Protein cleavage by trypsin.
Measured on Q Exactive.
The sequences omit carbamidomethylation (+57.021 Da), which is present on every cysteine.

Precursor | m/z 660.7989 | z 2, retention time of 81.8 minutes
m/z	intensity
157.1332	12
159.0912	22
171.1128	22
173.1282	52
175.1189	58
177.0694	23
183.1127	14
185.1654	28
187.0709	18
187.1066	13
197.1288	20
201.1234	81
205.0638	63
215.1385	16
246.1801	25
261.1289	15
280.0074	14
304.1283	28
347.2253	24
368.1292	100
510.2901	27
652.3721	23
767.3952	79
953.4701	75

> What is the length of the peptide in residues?
11 residues.

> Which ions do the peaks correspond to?
368.1292 b3
201.1234 internal-TV
767.3952 y7
953.4701 y8
205.0638 b2
173.1282 internal-TV-CO
304.1283 b3-CH4SO
510.2901 y4
246.1801 y2
347.2253 y3
652.3721 y6
177.0694 a2
159.0912 imm(W)
187.0709 internal-DA
183.1127 internal-TV-H2O

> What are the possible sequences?
M[+15.9949]GYWDAAYTVK
Probability: 0.99

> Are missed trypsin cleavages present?
No.